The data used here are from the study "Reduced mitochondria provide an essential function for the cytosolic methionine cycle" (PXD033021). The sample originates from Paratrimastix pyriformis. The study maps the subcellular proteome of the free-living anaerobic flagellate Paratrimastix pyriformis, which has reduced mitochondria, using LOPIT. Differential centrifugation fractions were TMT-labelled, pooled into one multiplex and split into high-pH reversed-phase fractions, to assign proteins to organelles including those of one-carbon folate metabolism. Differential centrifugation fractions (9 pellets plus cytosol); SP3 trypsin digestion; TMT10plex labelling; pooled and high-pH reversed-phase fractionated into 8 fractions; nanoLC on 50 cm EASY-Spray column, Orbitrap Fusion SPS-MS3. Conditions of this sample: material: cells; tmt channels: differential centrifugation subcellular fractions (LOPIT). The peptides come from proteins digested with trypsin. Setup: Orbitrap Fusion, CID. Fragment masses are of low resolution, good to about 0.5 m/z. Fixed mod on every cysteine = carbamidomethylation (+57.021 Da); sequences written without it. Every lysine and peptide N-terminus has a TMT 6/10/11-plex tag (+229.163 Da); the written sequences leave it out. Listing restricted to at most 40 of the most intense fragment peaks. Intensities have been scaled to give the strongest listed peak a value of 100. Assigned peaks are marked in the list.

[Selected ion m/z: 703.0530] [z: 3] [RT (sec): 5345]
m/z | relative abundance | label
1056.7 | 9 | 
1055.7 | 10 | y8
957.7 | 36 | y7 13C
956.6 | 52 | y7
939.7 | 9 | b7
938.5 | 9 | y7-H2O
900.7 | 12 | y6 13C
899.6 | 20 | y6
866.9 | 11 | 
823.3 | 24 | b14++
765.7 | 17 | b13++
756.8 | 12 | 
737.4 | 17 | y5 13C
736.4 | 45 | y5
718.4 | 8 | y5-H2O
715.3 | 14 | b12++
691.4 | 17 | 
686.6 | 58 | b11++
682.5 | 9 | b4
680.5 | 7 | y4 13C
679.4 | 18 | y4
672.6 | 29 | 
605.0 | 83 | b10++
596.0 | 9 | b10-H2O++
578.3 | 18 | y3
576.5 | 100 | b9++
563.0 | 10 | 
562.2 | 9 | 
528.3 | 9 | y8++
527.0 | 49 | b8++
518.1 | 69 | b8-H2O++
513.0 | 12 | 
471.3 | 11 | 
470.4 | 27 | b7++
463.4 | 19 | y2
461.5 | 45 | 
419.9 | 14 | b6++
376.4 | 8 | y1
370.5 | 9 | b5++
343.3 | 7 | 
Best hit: SLDHGVTLVGYGTDSK (prob. 99%)
Elemental formula: C87[13C]8H153N21[15N]2O30
Monoisotopic mass: 2106.1363 Da
Precursor mass error: +0.4 ppm
Bond coverage: 12 of 15
From protein: Cysteine proteinase 3 (PAPYR_4422, A0ABQ8UKC4)
Protein positions: 267-282
Taxon: Paratrimastix pyriformis
Measured neutral mass: 2106.137 Da
Stretches of unproven order: S1-H4